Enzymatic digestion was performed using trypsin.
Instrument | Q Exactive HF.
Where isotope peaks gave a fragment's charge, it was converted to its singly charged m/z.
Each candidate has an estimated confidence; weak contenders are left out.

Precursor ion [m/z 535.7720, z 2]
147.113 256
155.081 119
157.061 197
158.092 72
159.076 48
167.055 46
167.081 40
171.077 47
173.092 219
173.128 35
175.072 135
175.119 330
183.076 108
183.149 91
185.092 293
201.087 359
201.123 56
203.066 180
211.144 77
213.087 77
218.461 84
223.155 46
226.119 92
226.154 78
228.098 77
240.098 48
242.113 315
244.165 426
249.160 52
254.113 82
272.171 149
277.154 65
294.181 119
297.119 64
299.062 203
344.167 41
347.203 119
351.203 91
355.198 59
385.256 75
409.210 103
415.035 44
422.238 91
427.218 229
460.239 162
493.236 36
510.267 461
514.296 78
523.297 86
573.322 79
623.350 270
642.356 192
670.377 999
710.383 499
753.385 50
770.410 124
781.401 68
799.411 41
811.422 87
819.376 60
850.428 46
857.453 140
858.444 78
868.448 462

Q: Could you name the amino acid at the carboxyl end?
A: Lysine, symbol K.

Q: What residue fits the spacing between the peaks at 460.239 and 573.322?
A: Delta = 113.083; match: leucine or isoleucine (L/I) (residue mass 113.084).

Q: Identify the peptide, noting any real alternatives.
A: EAAEPLSEPK - 99%

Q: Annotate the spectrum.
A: y1 147.11; a2 173.09; b2-H2O 183.08; b2 201.09; y2-H2O 226.15; y2 244.17; b3-H2O 254.11; y3-H2O 355.20; y8-NH3^2 427.22; y4 460.24; y5 573.32; y6 670.38; y7-H2O 781.40

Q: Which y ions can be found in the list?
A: y1, y2, y4, y5 and y6.

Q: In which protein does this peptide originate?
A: E3 ubiquitin-protein ligase RNF213 (RNF213, Q63HN8), residues 1239 to 1248.